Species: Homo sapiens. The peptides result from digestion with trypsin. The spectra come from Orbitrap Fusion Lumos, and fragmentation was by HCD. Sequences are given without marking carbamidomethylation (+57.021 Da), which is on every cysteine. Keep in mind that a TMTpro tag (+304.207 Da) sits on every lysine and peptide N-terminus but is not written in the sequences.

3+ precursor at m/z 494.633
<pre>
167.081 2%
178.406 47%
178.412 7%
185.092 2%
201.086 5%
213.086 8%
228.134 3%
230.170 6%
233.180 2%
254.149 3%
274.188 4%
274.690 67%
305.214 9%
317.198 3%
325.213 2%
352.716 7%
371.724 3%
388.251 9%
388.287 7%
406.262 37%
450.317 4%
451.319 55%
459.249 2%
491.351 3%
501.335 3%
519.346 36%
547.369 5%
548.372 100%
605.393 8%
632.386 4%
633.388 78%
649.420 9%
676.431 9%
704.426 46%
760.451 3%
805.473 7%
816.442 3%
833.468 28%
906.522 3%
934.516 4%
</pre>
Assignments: {"AE internal": 201.086, "LN internal": 228.134, "y2++": 274.690, "whole tag": 305.214, "y3++": 325.213, "b1": 406.262, "y1": 451.319, "a2": 491.351, "b2-H2O": 501.335, "b2": 519.346, "y2": 548.372, "a3": 605.393, "b3": 633.388, "y3": 649.420, "a4": 676.431, "b4": 704.426, "y4-H2O": 760.451, "a5": 805.473, "b5-NH3": 816.442, "b5": 833.468, "a6": 906.522, "b6": 934.516}
Interpretation: TLNAETPK
Est. probability: 0.99
Also possible: nothing close
Modified residues: only the fixed ones
Chemical formula: C53[13C]14H114N12[15N]4O20
Bond coverage: 7 of 7
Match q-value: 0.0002
Neutral mass: 1480.877 Da
Residues whose order the peaks leave open: none